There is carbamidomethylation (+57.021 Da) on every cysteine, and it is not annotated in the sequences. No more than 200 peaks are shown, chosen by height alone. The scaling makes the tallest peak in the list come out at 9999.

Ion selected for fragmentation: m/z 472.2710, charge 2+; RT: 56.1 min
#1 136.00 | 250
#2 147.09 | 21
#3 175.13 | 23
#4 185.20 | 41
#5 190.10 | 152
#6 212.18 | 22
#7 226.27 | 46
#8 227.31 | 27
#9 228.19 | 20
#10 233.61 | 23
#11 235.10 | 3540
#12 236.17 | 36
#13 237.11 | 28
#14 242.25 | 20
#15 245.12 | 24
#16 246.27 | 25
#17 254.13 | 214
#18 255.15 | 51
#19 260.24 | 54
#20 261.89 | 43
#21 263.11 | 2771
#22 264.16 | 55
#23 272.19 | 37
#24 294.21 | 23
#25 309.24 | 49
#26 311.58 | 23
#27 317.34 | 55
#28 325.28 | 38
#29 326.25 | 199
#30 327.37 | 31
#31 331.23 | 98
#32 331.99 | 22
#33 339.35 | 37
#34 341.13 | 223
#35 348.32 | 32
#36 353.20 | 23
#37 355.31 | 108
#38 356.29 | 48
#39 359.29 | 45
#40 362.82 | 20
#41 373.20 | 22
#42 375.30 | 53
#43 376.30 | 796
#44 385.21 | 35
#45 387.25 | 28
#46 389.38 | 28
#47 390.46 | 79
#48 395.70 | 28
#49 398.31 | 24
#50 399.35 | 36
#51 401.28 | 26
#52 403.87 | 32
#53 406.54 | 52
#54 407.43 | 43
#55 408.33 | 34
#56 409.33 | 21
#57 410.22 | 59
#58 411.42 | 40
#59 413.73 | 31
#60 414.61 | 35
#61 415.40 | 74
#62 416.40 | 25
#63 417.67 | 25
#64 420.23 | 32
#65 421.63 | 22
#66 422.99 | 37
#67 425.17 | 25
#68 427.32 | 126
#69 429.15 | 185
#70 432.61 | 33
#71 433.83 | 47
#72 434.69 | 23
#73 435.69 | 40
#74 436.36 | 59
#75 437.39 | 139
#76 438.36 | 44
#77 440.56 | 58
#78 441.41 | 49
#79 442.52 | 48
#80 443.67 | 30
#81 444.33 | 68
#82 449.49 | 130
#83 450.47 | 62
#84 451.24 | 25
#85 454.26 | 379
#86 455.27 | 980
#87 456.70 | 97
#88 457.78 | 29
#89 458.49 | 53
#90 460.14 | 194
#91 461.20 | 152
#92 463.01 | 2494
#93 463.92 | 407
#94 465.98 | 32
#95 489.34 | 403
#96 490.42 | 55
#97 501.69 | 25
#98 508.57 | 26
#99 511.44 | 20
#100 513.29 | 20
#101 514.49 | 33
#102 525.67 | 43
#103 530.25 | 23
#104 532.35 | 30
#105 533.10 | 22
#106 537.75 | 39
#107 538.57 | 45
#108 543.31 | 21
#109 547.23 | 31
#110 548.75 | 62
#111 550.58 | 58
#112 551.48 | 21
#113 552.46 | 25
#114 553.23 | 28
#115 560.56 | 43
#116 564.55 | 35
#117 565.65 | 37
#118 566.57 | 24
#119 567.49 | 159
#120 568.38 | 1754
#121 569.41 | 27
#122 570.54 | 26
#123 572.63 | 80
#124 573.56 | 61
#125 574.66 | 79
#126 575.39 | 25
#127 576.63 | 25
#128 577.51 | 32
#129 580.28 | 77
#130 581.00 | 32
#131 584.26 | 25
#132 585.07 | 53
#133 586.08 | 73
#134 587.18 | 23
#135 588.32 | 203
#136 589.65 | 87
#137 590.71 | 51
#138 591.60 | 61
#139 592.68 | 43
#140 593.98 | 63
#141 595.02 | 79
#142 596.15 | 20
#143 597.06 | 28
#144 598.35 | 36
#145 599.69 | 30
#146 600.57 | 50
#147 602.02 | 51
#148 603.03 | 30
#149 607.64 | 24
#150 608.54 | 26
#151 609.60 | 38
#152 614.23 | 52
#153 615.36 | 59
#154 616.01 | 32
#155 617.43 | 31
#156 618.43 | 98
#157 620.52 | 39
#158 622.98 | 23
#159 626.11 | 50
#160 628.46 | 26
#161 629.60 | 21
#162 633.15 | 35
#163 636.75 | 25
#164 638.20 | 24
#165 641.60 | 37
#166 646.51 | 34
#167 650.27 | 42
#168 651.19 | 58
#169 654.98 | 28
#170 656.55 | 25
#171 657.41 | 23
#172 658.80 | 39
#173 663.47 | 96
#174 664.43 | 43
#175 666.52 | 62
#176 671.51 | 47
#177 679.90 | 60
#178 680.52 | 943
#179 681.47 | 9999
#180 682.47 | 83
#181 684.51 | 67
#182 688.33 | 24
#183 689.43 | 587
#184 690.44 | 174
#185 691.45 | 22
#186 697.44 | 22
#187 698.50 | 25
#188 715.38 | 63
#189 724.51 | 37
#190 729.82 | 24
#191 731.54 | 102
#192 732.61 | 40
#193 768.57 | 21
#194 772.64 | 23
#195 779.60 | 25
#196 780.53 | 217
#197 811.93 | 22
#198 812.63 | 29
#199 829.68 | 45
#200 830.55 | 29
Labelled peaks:
m/z 455.27: y4+
m/z 568.38: y5+
m/z 681.47: y6+
m/z 341.13: y6++
m/z 780.53: y7+
m/z 263.11: b2+
m/z 376.30: b3+
m/z 489.34: b4+
m/z 235.10: a2+
m/z 490.42: b4+ isotope
m/z 569.41: y5+ isotope
m/z 682.47: y6+ isotope
Best match: YVLLENGK(+8.01), secure, 99%
Precursor error: +0.9 ppm; Explained intensity: 60%; Bonds covered: 4 of 7; Source protein: Protein/nucleic acid deglycase HchA (hchA, A6QEK3); Protein positions: 64-71; Species: Staphylococcus aureus; Measured neutral mass: 942.527 Da; Residues the ladder does not order: E5-K8

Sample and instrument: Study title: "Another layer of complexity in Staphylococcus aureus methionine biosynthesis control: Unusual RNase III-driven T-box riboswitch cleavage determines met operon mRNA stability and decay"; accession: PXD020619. Material from Staphylococcus aureus subsp. aureus str. Newman was analysed. Glass-bead lysis, TCEP reduction, iodoacetamide alkylation, tryptic in-solution digest, C18 ZipTip desalting; nanoLC (20 cm C18, 180 min acetonitrile gradient) on Orbitrap Elite/Velos Pro, full scan at 60,000 resolution, top-20 CID MS/MS in ion trap. Enzymatic digestion was performed using trypsin. The spectra were recorded with CID fragmentation. The fragment scans are low resolution (about ±0.5 m/z).